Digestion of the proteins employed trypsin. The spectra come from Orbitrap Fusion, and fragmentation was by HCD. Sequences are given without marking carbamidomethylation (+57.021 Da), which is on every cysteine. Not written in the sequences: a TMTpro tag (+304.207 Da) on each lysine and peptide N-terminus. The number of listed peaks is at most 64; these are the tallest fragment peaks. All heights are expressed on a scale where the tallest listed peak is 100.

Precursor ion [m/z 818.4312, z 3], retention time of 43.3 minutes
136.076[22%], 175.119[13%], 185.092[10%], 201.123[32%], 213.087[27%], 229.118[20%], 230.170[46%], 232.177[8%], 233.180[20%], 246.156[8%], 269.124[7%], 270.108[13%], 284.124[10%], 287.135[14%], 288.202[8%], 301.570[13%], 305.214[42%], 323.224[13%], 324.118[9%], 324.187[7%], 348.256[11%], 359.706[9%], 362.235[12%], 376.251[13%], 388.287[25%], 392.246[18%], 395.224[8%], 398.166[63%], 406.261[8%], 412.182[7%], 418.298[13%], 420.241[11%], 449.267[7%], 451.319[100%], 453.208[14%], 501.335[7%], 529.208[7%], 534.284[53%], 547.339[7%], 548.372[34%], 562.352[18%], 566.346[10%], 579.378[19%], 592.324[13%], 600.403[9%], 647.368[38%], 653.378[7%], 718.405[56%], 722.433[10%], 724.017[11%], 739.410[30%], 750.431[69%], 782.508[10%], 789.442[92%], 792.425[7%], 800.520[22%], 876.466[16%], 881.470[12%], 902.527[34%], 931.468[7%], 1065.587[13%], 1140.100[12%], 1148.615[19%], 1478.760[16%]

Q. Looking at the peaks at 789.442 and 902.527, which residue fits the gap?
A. A residue mass of 113.084, that of leucine or isoleucine (L/I), matches the observed gap of 113.085.

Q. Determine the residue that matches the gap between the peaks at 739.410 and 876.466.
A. Spacing 137.056 -> histidine (H), residue mass 137.059.

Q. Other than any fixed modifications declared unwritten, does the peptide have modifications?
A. No, there is none to report.

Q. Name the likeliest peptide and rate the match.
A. GGDLAAIYTPDAQHCQK (prob. 99%)

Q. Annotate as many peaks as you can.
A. y(1) 451.319, y(2) 579.378, y(3) 739.410, y(4) 876.466, b(1) 362.235, b(3) 534.284, b(4) 647.368, b(5) 718.405, b(6) 789.442, b(7) 902.527, b(8) 1065.587, y(2)-NH3 562.352, internal PDA 284.124, internal PDAQ 412.182, imm. Y 136.076, whole tag 305.214

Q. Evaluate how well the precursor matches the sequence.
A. The m/z should be 818.4295 in theory, so the error is +2.1 ppm.

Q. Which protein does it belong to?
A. Plasma kallikrein (Klkb1, P14272), residues 33 to 49.